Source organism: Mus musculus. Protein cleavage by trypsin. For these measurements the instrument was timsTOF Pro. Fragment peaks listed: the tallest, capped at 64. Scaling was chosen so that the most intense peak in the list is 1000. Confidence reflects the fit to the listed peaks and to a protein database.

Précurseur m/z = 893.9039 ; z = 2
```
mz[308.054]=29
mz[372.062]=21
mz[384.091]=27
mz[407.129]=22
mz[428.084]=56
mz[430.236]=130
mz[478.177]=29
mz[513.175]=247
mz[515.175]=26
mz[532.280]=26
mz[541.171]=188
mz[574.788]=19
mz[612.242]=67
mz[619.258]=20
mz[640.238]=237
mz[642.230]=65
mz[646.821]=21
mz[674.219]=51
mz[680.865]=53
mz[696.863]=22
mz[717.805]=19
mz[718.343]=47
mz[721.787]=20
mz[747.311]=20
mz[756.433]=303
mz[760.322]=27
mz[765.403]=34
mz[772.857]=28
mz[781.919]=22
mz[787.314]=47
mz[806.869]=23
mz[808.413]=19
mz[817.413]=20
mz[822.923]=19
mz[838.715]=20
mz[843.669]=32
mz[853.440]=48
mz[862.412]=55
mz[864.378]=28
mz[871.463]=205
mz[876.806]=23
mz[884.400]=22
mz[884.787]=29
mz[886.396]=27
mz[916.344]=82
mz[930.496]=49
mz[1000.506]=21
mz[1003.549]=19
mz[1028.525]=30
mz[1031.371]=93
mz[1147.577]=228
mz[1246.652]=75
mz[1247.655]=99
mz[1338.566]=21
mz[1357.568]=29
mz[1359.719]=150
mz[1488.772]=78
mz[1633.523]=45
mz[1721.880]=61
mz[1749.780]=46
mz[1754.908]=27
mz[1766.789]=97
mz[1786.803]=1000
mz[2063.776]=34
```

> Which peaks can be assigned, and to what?
y4 (430.236), y7 +PKT (756.433), y8 +D (871.463), y9 +E (1000.506), y10 +F (1147.577), y11 +V (1246.652), y12 +I (1359.719), y13 +E (1488.772), b3 +M(+15.99)C(+47.98)E (428.084), b4 +I (541.171), b5 +V (640.238), b6 +F (787.314), b7 +E (916.344), b8 +D (1031.371), b11 +PKT (1357.568), y8-H2O (853.440), a4 (513.175), a5 (612.242), precursor (1786.803), y11 isotope (1247.655)

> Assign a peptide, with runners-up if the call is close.
M(+15.99)C(+47.98)EIVFEDPKTPGEK 90%

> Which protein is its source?
Bifunctional glutamate/proline--tRNA ligase (Eprs1, Q8CGC7), residues 1251 to 1265.

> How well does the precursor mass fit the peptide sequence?
Calculation gives m/z 893.8973, hence an error of +7.4 ppm.